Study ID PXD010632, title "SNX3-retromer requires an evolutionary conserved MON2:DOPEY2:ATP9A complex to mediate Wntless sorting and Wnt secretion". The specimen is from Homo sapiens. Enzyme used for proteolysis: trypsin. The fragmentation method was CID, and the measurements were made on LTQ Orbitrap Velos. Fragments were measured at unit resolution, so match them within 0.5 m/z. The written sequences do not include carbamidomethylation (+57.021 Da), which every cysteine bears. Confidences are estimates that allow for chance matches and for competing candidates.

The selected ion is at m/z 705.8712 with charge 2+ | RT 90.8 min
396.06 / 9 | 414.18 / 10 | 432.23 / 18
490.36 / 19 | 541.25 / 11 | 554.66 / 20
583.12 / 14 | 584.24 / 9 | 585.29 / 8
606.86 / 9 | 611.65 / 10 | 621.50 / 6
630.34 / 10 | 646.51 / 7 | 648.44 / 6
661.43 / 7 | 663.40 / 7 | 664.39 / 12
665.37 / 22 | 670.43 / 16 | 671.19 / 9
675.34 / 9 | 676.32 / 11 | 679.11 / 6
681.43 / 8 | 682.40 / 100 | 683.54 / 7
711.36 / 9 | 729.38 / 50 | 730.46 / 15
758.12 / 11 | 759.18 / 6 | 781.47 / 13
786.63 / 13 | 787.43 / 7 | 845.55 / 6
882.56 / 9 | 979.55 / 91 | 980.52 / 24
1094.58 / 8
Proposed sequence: STAGDPTVPGSLFR(+6.02)
Confidence: 0.99
Not ruled out: none in contention
PTMs: a heavy SILAC label on R14
Elemental formula: C55[13C]6H97N17O21
Calculated mass: 1409.7246 Da
Precursor error: +2.3 ppm
Share of listed intensity explained: 65%
Cleavages seen: 5 of 13
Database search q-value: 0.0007
Source protein: Conserved oligomeric Golgi complex subunit 1 (COG1, Q8WTW3)
Residues: 942-955
Order taken from the database: S1-G4, P9-R14
Annotation: 414.18: b5-H2O; 432.23: b5; 490.36: y9^2; 630.34: b7; 664.39: y6-H2O; 665.37: y6-NH3; 682.40: y6; 683.54: y6 13C; 711.36: b8-H2O; 729.38: b8; 730.46: b8 13C; 781.47: y7; 882.56: y8; 979.55: y9; 980.52: y9 13C; 1094.58: y10